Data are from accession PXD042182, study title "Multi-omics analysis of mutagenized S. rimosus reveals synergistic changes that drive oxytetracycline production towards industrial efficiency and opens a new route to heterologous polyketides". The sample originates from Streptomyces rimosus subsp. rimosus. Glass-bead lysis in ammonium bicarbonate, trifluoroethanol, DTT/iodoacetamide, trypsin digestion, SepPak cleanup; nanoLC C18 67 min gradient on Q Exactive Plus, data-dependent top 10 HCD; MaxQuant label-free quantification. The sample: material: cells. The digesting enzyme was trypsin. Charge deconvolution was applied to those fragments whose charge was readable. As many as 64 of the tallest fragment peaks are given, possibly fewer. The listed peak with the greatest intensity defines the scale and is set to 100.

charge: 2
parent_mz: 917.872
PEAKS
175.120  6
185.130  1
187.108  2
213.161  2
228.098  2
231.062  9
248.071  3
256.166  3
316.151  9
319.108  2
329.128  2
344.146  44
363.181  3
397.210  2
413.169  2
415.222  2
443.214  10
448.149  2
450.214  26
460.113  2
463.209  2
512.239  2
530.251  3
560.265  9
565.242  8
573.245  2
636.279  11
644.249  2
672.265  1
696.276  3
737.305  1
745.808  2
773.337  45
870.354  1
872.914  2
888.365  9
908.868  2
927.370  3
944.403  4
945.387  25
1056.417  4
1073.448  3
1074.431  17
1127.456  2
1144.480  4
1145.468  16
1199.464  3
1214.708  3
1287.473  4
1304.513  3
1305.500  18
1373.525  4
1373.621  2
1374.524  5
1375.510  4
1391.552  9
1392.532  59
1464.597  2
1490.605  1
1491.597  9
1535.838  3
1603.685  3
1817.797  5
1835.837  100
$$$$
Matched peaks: y1 at 175.120; y3 at 363.181; y4 at 450.214; y5 at 565.242; y6 at 636.279; y7 at 773.337; y8 at 888.365; y9 at 945.387; y10 at 1074.431; y11 at 1145.468; y12 at 1305.500; y13 at 1392.532; y14 at 1491.597; b2 at 231.062; b3 at 344.146; b4 at 443.214; b5 at 530.251; b11 at 1199.464; y8-H2O at 870.354; y9-H2O at 927.370; y10-H2O at 1056.417; y11-H2O at 1127.456; y12-H2O^2 at 644.249; y13-H2O at 1374.524; y13-NH3 at 1375.510; y14-H2O^2 at 737.305; b5-H2O at 512.239; b6-H2O at 672.265; a3 at 316.151; a4 at 415.222; parent-H2O^2 at 908.868; internal VS at 187.108; internal LV at 213.161; internal SC(cam) at 248.071; internal SC(cam)A at 319.108; internal SC(cam)AE at 448.149
Best candidate: DDLVSC(cam)AEGN(deam)HADSGMR (confidence 99%)
PTMs: carbamidomethylation on C6 and deamidation on N10 | Calculated mass: 1833.7258 Da | Matched intensity: 67% | Species: Streptomyces rimosus | Precursor neutral mass: 1833.729 Da